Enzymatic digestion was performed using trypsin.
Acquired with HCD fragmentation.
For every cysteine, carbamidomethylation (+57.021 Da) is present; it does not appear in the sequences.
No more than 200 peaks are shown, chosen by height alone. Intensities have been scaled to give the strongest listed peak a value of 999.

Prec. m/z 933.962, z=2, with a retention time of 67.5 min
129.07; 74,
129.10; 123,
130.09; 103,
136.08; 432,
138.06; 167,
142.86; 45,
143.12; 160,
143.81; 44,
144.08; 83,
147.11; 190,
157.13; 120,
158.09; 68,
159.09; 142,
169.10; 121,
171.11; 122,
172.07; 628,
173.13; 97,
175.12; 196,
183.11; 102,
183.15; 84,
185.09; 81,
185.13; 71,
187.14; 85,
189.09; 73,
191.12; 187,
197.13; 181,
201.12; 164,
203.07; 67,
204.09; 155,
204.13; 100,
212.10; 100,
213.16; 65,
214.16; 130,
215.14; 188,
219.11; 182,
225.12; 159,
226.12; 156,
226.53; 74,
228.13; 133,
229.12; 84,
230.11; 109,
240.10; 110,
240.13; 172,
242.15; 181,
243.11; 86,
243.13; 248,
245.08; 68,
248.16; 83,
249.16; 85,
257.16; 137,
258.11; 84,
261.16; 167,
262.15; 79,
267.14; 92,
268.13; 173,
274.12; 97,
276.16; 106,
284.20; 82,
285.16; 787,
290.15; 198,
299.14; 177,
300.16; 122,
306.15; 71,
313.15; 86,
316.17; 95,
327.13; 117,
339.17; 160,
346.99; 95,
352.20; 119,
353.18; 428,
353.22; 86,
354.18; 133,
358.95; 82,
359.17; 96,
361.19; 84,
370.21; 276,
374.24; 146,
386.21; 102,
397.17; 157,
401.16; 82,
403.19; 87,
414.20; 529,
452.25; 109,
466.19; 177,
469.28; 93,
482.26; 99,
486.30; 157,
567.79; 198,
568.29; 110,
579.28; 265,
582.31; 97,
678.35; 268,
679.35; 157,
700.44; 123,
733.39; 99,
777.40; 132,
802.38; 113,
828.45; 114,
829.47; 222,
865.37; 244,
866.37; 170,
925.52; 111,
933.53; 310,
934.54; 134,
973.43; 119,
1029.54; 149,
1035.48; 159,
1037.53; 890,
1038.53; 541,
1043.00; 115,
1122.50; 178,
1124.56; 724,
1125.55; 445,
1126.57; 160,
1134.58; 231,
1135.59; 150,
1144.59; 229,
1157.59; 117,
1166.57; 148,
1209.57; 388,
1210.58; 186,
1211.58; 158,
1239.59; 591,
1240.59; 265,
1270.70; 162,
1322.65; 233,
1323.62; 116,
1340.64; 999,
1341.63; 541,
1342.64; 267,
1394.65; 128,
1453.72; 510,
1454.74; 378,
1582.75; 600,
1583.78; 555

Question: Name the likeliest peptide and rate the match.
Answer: NGIELTDSPYVVLCMR 99%

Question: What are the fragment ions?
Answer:
* 136.08 = imm Y
* 143.12 = internal-GI-CO
* 144.08 = a2
* 158.09 = y1-NH3
* 171.11 = internal-GI
* 172.07 = b2
* 175.12 = y1
* 185.09 = internal-SP
* 187.14 = internal-LT-CO
* 197.13 = internal-LT-H2O
* 203.07 = internal-DS
* 213.16 = internal-VL
* 215.14 = internal-LT
* 225.12 = internal-IE-H2O
* 243.13 = internal-IE
* 257.16 = a3
* 267.14 = b3-H2O
* 268.13 = b3-NH3
* 274.12 = internal-LC
* 285.16 = b3
* 300.16 = internal-GIE
* 386.21 = a4
* 397.17 = b4-NH3
* 401.16 = internal-TDSP
* 414.20 = b4
* 466.19 = y3
* 579.28 = y4
* 678.35 = y5
* 679.35 = y5 iso1
* 1037.53 = y8
* 1038.53 = y8 iso1
* 1124.56 = y9
* 1125.55 = y9 iso1
* 1239.59 = y10
* 1240.59 = y10 iso1
* 1340.64 = y11
* 1453.72 = y12
* 1454.74 = y12 iso1
* 1582.75 = y13

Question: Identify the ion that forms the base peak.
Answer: Identity of m/z 1340.64: y11 - the last 11 residues (TDSPYVVLCMR), charge 1+.